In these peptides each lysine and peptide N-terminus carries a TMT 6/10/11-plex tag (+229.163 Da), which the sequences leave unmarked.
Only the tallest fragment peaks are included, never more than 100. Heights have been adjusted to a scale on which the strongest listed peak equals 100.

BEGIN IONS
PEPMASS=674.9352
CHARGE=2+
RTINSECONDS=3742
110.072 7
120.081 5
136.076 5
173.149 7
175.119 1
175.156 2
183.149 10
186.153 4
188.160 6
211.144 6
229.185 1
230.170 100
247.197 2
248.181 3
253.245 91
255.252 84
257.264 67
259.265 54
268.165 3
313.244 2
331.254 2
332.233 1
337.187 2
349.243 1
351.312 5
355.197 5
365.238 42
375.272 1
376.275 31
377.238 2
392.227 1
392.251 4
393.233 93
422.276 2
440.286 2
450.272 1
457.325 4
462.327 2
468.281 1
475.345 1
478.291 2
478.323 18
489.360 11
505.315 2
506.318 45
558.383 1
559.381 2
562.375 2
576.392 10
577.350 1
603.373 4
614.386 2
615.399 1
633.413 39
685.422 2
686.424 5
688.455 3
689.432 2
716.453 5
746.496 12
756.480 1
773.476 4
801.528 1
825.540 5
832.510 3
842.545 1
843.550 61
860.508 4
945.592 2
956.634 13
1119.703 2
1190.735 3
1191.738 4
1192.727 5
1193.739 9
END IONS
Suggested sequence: YLPIGSLK
How sure: very strong, 99%
PTMs: only the fixed ones; Chemical formula: C59[13C]8H111N11[15N]2O15; Calculated mass: 1347.8532 Da; Error: +2.0 ppm; From protein: Fasciclin-like arabinogalactan protein 10 (KIW84_033783, A0A9D4XWT6); Residues: 258-265; Precursor neutral mass: 1347.856 Da; Order not shown by the fragments: none
Peak annotations: 230.170 intact tag, 393.233 b1, 843.550 y6, 506.318 b2, 365.238 a1, 633.413 y4, 376.275 y1, 478.323 a2, 956.634 y7, 746.496 y5, 489.360 y2, 183.149 int(LP-CO), 576.392 y3, 211.144 int(LP), 136.076 Imm-Y, 825.540 y6-H2O, 716.453 b4, 355.197 int(PIGS), 860.508 b6, 773.476 b5, 603.373 b3, 268.165 int(PIG), 688.455 a4, 832.510 a6, 422.276 y6²⁺, 615.399 y4-H2O, 468.281 int(PIGSL), 558.383 y3-H2O

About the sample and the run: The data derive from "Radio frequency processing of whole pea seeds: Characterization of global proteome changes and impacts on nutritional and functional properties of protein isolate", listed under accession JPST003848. This one is from Lathyrus oleraceus subsp. oleraceus. Sample conditions: material: seed protein isolate. The digest was prepared with trypsin. Instrument for these spectra: Q Exactive.